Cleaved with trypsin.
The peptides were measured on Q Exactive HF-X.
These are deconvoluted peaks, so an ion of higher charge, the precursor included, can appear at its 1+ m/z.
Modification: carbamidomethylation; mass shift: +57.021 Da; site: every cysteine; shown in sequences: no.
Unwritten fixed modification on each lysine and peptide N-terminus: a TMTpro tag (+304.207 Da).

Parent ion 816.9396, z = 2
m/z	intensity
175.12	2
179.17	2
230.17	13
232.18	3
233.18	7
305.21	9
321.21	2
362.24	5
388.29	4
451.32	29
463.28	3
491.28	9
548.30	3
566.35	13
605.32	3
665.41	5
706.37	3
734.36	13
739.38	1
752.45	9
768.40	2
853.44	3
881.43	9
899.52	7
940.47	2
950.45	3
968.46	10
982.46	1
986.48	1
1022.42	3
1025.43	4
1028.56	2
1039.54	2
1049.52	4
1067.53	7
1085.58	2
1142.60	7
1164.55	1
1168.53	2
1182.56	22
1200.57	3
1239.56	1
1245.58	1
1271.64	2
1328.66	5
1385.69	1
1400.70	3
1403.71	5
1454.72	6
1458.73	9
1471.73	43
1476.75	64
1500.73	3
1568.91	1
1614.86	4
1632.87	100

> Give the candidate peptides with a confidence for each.
GEGGEFSVDK, 0.99

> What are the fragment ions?
305.21,whole tag
362.24,b1
451.32,y1
463.28,a2
491.28,b2
548.30,b3
566.35,y2
605.32,b4
665.41,y3
706.37,a5
734.36,b5
752.45,y4
853.44,a6
881.43,b6
899.52,y5
940.47,a7
950.45,b7-H2O
968.46,b7
1028.56,y6
1039.54,a8
1049.52,b8-H2O
1067.53,b8
1085.58,y7
1142.60,y8
1164.55,b9-H2O
1182.56,b9
1271.64,y9
1632.87,precursor

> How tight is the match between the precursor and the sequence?
Error -0.3 ppm vs. calculated m/z 816.9399.